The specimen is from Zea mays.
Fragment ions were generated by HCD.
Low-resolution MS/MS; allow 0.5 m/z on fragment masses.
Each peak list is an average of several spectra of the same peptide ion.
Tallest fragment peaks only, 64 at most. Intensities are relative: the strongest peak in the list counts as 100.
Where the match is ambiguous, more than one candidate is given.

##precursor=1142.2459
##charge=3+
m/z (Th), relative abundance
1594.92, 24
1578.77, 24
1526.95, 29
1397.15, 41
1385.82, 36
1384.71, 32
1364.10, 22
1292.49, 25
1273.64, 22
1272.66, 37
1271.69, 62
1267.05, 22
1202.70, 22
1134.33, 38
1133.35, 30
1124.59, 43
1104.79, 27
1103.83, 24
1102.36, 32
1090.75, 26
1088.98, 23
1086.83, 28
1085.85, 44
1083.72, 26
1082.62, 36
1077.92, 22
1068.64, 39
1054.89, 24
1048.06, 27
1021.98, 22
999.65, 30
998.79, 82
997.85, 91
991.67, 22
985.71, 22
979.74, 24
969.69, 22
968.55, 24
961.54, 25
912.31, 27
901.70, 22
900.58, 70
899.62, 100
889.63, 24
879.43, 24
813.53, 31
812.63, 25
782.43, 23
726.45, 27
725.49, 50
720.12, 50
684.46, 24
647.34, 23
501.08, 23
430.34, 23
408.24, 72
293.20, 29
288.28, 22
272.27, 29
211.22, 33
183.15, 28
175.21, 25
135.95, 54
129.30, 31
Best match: YEDLLDGSGSSVHQIQTPIIEGSVSSPVVSAPR (0.99)
Modifications: none
Elemental formula: C148H238N40O53
Monoisotopic mass: 3423.7158 Da
Share of listed intensity explained: 39%
Backbone bonds with an ion: 14 of 32
Fragment matches: 175.21 [y_1+], 272.27 [y_2+], 293.20 [b_2+], 408.24 [b_3+], 430.34 [y_4+], 725.49 [y_7+], 726.45 [y_7+ isotope], 812.63 [y_8+], 899.62 [y_9+], 900.58 [y_9+ isotope], 1068.64 [b_20-H2O++ or y_11-NH3+], 1077.92 [b_20++], 1085.85 [y_11+], 1086.83 [y_11+ isotope], 1124.59 [b_11+], 1133.35 [b_21-H2O++], 1267.05 [y_25++], 1271.69 [y_13+], 1272.66 [y_13+ isotope], 1384.71 [y_14+], 1594.92 [y_16+]